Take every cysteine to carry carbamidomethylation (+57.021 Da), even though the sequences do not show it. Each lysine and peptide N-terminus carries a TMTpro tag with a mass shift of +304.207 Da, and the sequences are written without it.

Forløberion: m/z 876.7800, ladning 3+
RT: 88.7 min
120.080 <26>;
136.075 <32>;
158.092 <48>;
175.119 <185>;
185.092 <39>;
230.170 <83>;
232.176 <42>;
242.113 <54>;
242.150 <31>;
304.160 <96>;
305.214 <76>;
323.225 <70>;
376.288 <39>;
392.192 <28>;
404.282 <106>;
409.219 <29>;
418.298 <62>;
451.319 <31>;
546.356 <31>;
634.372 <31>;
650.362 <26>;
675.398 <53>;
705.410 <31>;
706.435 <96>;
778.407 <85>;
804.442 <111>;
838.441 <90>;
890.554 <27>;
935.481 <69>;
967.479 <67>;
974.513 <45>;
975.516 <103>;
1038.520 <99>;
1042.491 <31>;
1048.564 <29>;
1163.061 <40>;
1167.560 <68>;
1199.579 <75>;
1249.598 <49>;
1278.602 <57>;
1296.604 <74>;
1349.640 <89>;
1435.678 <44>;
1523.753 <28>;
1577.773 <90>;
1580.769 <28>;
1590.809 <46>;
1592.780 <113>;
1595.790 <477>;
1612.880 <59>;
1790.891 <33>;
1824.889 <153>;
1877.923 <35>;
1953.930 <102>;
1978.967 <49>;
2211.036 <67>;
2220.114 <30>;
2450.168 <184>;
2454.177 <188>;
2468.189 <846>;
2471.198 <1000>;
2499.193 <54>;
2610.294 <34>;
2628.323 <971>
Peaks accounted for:
120.080: immonium F
158.092: y1-NH3
175.119: y1
305.214: whole tag
392.192: y3-NH3
409.219: y3
418.298: b1
546.356: b2
650.362: y5
675.398: b3
804.442: b4
838.441: y7
935.481: b5
967.479: y8
1038.520: y9
1048.564: b6
1167.560: y10
1278.602: y11-H2O
1296.604: y11
1435.678: y12-NH3
1580.769: y13
1590.809: b10
1790.891: b12
1824.889: y15
1877.923: b13
1953.930: y16
1978.967: b14
2211.036: y18
2220.114: b16
2628.323: parent
Likeliest peptide: LQEEMLQREEAESTLQSFR - almost certain
Molecular formula: C105[13C]7H183N29[15N]2O39S
Calculated monoisotopic mass: 2627.3186 Da
Precursor mass error: -0.2 ppm
Matched intensity: 39%
Cleavages seen: 15 of 18
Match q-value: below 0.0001
Residues the ladder does not order: Q7-R8, L15-Q16, S17-F18

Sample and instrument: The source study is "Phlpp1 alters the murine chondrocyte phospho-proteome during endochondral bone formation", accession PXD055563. organism=Mus musculus. Recorded for this sample: material: chondrocytes; extract: total protein (unenriched); fraction: 05. For digestion, trypsin was used. Measured on Orbitrap Fusion Lumos.